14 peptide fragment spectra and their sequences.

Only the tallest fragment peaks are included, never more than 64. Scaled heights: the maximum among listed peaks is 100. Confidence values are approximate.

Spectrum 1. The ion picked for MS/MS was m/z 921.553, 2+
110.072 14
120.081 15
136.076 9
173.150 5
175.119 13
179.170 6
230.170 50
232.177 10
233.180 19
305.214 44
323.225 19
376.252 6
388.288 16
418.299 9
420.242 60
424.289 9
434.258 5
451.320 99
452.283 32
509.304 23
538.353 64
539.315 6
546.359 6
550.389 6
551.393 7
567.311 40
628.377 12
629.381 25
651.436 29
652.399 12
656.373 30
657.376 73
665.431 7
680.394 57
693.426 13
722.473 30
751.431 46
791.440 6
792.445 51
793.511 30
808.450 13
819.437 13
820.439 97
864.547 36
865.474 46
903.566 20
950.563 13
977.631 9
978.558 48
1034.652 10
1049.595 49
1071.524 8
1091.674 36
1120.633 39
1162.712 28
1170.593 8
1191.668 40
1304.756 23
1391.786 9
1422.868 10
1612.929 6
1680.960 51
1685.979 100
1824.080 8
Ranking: {"(+304.21)-DFLAGGIAAAISK(+304.21)": "99%"}
Peak labels: 451.320 is y1 | 538.353 is y2 | 420.242 is b1 | 680.394 is b3 | 1049.595 is b8 | 978.558 is b7 | 751.431 is b4 | 865.474 is b6 | 305.214 is tag ion | 1191.668 is b10 | 567.311 is b2 | 1120.633 is b9 | 1091.674 is y9 | 864.547 is y6 | 793.511 is y5 | 722.473 is y4 | 651.436 is y3 | 1162.712 is y10 | 1304.756 is b11 | 120.081 is imm. F | 950.563 is a7 | 808.450 is b5 | 652.399 is a3 | 1034.652 is y8 | 1422.868 is y12 | 1391.786 is b12 | 977.631 is y7 | 539.315 is a2

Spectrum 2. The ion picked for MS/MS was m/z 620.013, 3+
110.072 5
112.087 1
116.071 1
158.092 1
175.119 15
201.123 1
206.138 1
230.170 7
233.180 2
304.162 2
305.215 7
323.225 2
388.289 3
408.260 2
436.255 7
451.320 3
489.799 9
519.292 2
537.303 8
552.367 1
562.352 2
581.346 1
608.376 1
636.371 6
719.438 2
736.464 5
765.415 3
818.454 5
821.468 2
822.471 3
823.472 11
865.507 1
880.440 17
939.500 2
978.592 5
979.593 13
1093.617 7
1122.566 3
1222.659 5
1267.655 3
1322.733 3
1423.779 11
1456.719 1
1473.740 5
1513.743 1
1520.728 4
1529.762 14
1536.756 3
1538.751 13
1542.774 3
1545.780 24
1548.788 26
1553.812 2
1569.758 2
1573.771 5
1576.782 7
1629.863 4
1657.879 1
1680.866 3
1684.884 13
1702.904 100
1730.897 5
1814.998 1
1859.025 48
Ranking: {"(+304.21)-MTVEDLEK(+304.21)ER": "99%"}
Peak labels: 880.440 is b5 | 175.119 is y1 | 489.799 is y5 2+ | 537.303 is b2 | 436.255 is b1 | 1093.617 is y6 | 305.215 is tag ion | 636.371 is b3 | 736.464 is y3 | 978.592 is y5 | 1222.659 is y7 | 765.415 is b4 | 1122.566 is b7 | 408.260 is a1 | 719.438 is y3-NH3 | 304.162 is y2 | 519.292 is b2-H2O | 865.507 is y4 | 158.092 is y1-NH3 | 608.376 is a3 | 112.087 is imm. R-NH3

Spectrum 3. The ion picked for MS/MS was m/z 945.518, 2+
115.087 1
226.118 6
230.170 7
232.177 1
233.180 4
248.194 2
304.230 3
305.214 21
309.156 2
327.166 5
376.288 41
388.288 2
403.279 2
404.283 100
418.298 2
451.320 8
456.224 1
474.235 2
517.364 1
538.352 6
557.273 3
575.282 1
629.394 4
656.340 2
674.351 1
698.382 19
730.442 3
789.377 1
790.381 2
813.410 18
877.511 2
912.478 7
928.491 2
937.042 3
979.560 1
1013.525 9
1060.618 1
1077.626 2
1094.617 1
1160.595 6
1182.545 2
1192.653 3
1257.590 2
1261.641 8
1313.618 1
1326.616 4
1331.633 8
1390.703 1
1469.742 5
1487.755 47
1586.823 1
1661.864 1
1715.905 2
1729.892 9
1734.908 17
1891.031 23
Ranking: {"(+304.21)-VPQTFTVDC(+57.02)SK(+304.21)": "99%"}
Peak labels: 404.283 is b1 | 376.288 is a1 | 305.214 is tag ion | 698.382 is y3 | 813.410 is y4 | 1013.525 is y6 | 451.320 is y1 | 1261.641 is y8 | 912.478 is y5 | 538.352 is y2 | 1160.595 is y7 | 226.118 is int(PQ) | 327.166 is int(PQT) | 629.394 is b3 | 1192.653 is b8 | 730.442 is b4 | 877.511 is b5 | 309.156 is int(PQT-H2O) | 474.235 is int(PQTF) | 1077.626 is b7 | 575.282 is int(PQTFT) | 674.351 is int(PQTFTV)

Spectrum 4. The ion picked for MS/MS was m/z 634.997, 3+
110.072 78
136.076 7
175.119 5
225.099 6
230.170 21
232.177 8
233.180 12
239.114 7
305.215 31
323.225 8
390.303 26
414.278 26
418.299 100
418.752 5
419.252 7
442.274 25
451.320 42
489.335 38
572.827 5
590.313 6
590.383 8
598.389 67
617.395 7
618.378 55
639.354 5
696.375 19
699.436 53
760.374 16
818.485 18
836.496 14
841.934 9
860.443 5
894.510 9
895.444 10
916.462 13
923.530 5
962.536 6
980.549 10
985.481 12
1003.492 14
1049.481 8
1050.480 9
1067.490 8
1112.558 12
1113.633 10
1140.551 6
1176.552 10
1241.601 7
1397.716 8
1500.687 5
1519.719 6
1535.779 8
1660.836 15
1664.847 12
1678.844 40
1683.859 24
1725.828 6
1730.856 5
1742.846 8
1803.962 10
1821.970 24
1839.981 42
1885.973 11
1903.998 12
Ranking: {"(+304.21)-HM(+15.99)NGYGSHTFK(+304.21)": "99%"}
Peak labels: 110.072 is imm. H | 598.389 is y2 | 699.436 is y3 | 451.320 is y1 | 305.215 is tag ion | 414.278 is a1 | 442.274 is b1 | 696.375 is b4-CH4SO | 818.485 is y4-H2O | 760.374 is b4 | 1003.492 is b7-CH4SO | 836.496 is y4 | 916.462 is b6-CH4SO | 980.549 is y6 | 1050.480 is b7-H2O M+1 | 1049.481 is b7-H2O | 1067.490 is b7 | 1397.716 is y10-CH4SO | 1241.601 is b9-CH4SO | 136.076 is imm. Y | 1140.551 is b8-CH4SO | 962.536 is y6-H2O | 418.752 is y4 2+ | 639.354 is b3-CH4SO | 923.530 is y5

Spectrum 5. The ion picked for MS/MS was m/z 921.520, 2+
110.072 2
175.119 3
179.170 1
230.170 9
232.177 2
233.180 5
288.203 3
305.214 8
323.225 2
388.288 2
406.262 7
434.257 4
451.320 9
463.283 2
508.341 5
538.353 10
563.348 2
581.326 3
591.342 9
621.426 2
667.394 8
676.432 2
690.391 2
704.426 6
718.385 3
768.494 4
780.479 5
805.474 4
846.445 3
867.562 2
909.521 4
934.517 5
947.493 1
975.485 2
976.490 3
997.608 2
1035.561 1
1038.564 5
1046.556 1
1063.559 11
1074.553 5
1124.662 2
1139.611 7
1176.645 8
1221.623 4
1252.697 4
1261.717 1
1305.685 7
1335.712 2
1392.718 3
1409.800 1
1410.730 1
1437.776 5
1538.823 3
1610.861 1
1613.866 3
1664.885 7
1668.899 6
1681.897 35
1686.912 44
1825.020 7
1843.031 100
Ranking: {"(+304.21)-EFHQEVFLGK(+304.21)": "90%"}
Peak labels: 451.320 is y1 | 305.214 is tag ion | 406.262 is a1 | 508.341 is y2 | 1074.553 is b6 | 434.257 is b1 | 768.494 is y4 | 1221.623 is b7 | 718.385 is b3 | 581.326 is b2 | 846.445 is b4 | 621.426 is y3 | 975.485 is b5 | 1124.662 is y7 | 867.562 is y5 | 110.072 is imm. H | 690.391 is a3 | 1261.717 is y8 | 947.493 is a5 | 1046.556 is a6

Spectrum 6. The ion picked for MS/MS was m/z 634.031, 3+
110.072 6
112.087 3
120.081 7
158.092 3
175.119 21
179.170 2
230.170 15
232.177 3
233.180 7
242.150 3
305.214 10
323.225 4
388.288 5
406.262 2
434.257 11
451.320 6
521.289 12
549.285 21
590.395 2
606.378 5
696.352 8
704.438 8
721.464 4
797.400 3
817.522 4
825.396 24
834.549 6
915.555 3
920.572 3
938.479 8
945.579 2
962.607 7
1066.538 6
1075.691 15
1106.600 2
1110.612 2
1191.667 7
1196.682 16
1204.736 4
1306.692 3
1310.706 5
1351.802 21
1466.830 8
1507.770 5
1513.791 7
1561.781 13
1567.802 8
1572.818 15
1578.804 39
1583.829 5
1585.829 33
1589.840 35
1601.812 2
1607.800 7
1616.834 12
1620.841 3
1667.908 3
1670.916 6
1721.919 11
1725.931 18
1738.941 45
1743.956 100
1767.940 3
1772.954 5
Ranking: {"(+304.21)-EDFELQLNK(+304.21)R": "99%"}
Peak labels: 825.396 is b4 | 549.285 is b2 | 1351.802 is y8 | 175.119 is y1 | 1075.691 is y6 | 521.289 is a2 | 434.257 is b1 | 305.214 is tag ion | 1466.830 is y9 | 696.352 is b3 | 938.479 is b5 | 704.438 is y3-NH3 | 120.081 is imm. F | 962.607 is y5 | 834.549 is y4 | 1066.538 is b6 | 817.522 is y4-NH3 | 1204.736 is y7 | 721.464 is y3 | 797.400 is a4 | 158.092 is y1-NH3 | 112.087 is imm. R-NH3 | 590.395 is y2-NH3 | 945.579 is y5-NH3 | 406.262 is a1

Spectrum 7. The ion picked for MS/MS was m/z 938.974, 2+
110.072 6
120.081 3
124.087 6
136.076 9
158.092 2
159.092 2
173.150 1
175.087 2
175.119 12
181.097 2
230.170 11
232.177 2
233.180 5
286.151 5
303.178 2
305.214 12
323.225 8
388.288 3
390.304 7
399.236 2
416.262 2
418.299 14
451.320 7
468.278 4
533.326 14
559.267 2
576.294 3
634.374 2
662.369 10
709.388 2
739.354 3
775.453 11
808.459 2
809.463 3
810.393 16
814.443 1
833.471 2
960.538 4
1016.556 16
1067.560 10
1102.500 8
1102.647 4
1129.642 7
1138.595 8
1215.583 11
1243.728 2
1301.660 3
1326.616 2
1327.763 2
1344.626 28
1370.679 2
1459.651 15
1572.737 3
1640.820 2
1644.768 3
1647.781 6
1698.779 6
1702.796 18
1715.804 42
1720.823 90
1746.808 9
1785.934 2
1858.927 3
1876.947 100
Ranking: {"(+304.21)-IDELYEAYC(+57.02)IQR": "99%"}
Peak labels: 1876.947 is precursor | 1344.626 is y10 | 810.393 is y6 | 1459.651 is y11 | 533.326 is b2 | 418.299 is b1 | 175.119 is y1 | 305.214 is tag ion | 1215.583 is y9 | 775.453 is b4 | 1067.560 is b6 | 662.369 is b3 | 136.076 is imm. Y | 1138.595 is b7 | 1102.500 is y8 | 390.304 is a1 | 286.151 is y2-NH3 | 1301.660 is b8 | 739.354 is y5 | 576.294 is y4 | 303.178 is y2 | 1326.616 is y10-H2O | 416.262 is y3 | 559.267 is y4-NH3 | 634.374 is a3 | 158.092 is y1-NH3 | 399.236 is y3-NH3

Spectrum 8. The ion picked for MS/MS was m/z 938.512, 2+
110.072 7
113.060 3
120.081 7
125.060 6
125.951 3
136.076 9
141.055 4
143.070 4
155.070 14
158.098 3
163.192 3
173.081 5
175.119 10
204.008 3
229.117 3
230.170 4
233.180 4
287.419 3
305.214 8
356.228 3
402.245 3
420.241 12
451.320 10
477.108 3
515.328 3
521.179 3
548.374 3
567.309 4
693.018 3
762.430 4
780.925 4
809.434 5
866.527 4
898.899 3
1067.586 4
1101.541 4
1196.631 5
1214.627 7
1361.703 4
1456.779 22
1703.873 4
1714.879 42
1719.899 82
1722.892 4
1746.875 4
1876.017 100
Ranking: {"(+304.21)-DFLEEYIFLAVGR": "99%"}
Peak labels: 1876.017 is precursor | 1456.779 is y12 | 420.241 is b1 | 175.119 is y1 | 136.076 is imm. Y | 305.214 is tag ion | 120.081 is imm. F | 1214.627 is b7 | 809.434 is b4 | 1196.631 is y10 | 1067.586 is y9 | 1101.541 is b6 | 1361.703 is b8 | 567.309 is b2 | 402.245 is y4 | 515.328 is y5

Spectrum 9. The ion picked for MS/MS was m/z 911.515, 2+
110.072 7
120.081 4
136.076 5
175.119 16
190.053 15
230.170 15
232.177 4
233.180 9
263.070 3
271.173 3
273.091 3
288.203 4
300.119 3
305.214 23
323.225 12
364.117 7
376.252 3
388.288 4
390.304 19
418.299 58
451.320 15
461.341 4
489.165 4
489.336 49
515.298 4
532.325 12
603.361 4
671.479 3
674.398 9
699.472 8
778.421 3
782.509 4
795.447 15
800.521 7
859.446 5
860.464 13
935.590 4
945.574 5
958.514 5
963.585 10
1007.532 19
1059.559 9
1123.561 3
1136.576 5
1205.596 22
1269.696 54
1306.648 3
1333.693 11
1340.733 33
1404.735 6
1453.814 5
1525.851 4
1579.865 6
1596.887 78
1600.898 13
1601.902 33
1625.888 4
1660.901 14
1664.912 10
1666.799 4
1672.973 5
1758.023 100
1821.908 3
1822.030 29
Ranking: {"(+304.21)-LAPITYPQGLAM(+15.99)AR": "90%"}
Peak labels: 418.299 is b1 | 1269.696 is y12-CH4SO | 489.336 is b2 | 1340.733 is y13-CH4SO | 1822.030 is precursor | 305.214 is tag ion | 390.304 is a1 | 175.119 is y1 | 795.447 is y8-CH4SO | 1333.693 is y12 | 963.585 is b6 | 1059.559 is y10-CH4SO | 699.472 is b4 | 800.521 is b5 | 1404.735 is y13 | 136.076 is imm. Y | 958.514 is y9-CH4SO | 945.574 is b6-H2O | 859.446 is y8 | 935.590 is a6 | 461.341 is a2 | 782.509 is b5-H2O | 1123.561 is y10 | 671.479 is a4

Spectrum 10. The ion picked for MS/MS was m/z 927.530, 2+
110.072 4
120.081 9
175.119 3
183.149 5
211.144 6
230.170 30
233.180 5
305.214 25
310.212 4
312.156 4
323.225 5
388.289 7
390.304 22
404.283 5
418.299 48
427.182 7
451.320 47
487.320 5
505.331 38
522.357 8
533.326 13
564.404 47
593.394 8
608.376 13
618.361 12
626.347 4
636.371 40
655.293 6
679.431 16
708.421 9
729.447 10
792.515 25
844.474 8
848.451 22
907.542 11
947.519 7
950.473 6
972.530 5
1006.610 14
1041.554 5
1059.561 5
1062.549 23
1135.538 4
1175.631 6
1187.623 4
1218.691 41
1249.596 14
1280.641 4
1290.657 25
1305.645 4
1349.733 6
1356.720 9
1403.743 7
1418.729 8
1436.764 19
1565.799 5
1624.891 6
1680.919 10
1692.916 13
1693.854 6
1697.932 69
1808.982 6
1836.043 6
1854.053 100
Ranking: {"(+304.21)-ISMPDVDLDLK(+304.21)": "99%"}
Peak labels: 1854.053 is precursor | 418.299 is b1 | 564.404 is y2 | 451.320 is y1 | 1218.691 is y8 | 636.371 is b3 | 505.331 is b2 | 305.214 is tag ion | 1290.657 is b9 | 792.515 is y4 | 1062.549 is b7 | 390.304 is a1 | 848.451 is b5 | 1436.764 is y10 | 679.431 is y3 | 1006.610 is y6 | 608.376 is a3 | 618.361 is b3-H2O | 907.542 is y5 | 947.519 is b6 | 1403.743 is b10 | 427.182 is int(PDVD) | 655.293 is int(PDVDLD) | 1349.733 is y9 | 1175.631 is b8 | 487.320 is b2-H2O | 312.156 is int(PDV)

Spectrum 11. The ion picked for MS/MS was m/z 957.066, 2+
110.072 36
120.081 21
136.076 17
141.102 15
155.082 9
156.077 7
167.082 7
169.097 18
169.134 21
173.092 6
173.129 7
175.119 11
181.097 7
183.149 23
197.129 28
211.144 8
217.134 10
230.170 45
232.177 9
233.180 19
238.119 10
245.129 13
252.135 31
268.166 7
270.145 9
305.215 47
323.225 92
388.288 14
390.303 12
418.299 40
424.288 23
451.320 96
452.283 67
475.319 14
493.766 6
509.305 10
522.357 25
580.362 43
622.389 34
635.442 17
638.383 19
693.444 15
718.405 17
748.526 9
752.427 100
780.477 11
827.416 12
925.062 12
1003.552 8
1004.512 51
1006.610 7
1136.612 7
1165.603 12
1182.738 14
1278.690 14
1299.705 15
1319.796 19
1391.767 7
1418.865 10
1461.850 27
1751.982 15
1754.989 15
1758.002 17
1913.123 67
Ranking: {"(+304.21)-FPGTTVEEILAK(+304.21)": "99%"}
Peak labels: 451.320 is y1 | 1913.123 is precursor | 452.283 is b1 | 305.215 is tag ion | 1461.850 is y11 | 522.357 is y2 | 424.288 is a1 | 120.081 is imm. F | 635.442 is y3 | 1278.690 is b9 | 1165.603 is b8 | 748.526 is y4 | 1391.767 is b10 | 1006.610 is y6

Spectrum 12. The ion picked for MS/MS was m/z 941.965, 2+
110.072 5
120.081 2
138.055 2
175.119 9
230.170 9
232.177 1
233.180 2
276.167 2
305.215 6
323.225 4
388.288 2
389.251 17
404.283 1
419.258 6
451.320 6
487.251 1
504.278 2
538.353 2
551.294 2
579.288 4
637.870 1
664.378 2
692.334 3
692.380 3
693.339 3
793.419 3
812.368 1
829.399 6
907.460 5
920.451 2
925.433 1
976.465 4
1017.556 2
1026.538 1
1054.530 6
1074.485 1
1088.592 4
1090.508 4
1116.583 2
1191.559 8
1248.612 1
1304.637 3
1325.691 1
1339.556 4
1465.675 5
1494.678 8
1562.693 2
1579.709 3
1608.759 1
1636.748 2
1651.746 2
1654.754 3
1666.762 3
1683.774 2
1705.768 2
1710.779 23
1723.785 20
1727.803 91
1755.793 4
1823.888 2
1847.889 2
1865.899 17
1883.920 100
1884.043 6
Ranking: {"(+304.21)-NC(+57.02)LTNFHGMDLTR": "99%"}
Peak labels: 389.251 is y3 | 175.119 is y1 | 1191.559 is y10 | 1494.678 is b10 | 829.399 is y7 | 305.215 is tag ion | 1054.530 is b6 | 419.258 is b1 | 907.460 is b5 | 110.072 is imm. H | 1090.508 is y9 | 579.288 is b2 | 976.465 is y8 | 793.419 is b4 | 692.334 is y6 | 1304.637 is y11 | 504.278 is y4 | 664.378 is a3 | 276.167 is y2 | 551.294 is a2 | 120.081 is imm. F | 812.368 is y7-NH3 | 1026.538 is a6 | 1248.612 is b8 | 487.251 is y4-NH3

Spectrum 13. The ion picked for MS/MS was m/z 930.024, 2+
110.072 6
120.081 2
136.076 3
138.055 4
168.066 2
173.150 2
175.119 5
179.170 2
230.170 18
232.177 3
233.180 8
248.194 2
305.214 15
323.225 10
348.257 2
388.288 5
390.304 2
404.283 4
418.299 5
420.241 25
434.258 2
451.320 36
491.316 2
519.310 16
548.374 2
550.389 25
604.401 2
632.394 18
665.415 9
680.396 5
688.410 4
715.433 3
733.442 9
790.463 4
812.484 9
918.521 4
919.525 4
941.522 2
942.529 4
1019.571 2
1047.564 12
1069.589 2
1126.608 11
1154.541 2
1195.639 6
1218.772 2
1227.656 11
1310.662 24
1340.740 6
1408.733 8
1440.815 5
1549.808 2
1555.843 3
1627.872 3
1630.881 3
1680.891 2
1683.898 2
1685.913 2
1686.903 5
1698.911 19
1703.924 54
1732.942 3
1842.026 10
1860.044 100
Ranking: {"(+304.21)-DVLTGQEFDVK(+304.21)": "99%"}
Peak labels: 451.320 is y1 | 550.389 is y2 | 420.241 is b1 | 632.394 is b3 | 519.310 is b2 | 305.214 is tag ion | 1047.564 is b7 | 1227.656 is y8 | 1126.608 is y7 | 812.484 is y4 | 665.415 is y3 | 733.442 is b4 | 1408.733 is b10 | 1340.740 is y9 | 790.463 is b5 | 919.525 is b6 M+1 | 918.521 is b6 | 715.433 is b4-H2O | 941.522 is y5 | 1019.571 is a7 | 604.401 is a3 | 491.316 is a2 | 120.081 is imm. F | 1069.589 is y6

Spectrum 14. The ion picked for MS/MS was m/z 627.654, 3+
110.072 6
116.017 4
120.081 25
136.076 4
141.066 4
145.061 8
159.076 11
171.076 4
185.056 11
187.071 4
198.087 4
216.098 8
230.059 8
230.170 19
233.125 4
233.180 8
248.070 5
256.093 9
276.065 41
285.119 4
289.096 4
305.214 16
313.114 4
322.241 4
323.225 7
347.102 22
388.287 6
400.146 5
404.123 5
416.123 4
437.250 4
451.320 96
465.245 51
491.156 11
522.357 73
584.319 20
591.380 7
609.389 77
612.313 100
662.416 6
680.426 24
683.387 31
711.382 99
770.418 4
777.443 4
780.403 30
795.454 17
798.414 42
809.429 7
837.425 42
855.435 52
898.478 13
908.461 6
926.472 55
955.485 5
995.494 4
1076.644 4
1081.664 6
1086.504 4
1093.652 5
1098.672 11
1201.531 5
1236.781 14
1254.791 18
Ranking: {"(+304.21)-C(+57.02)FVSGAC(+57.02)DASAK(+304.21)": "99%"}
Peak labels: 612.313 is b2 | 711.382 is b3 | 451.320 is y1 | 609.389 is y3 | 522.357 is y2 | 926.472 is b6 | 855.435 is b5 | 465.245 is b1 | 837.425 is b5-H2O | 798.414 is b4 | 276.065 is int(C(+57.02)D) | 683.387 is a3 | 780.403 is b4-H2O | 120.081 is imm. F | 680.426 is y4 | 347.102 is int(AC(+57.02)D) | 584.319 is a2 | 795.454 is y5 | 305.214 is tag ion | 898.478 is a6 | 159.076 is int(AS) | 145.061 is int(SG) | 216.098 is int(SGA) | 591.380 is y3-H2O | 908.461 is b6-H2O | 662.416 is y4-H2O | 955.485 is y6 | 404.123 is int(GAC(+57.02)D) | 1201.531 is b8 | 248.070 is int(C(+57.02)D-CO) | 289.096 is int(GAC(+57.02)) | 187.071 is int(DA) | 770.418 is a4 | 198.087 is int(SGA-H2O) | 777.443 is y5-H2O | 1086.504 is b7 | 141.066 is int(AS-H2O) | 437.250 is a1

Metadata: Sample organism: Python bivittatus. enzyme=trypsin. Instrument: Q Exactive HF-X. Fragments with a clear isotope pattern were recalculated as singly charged ions.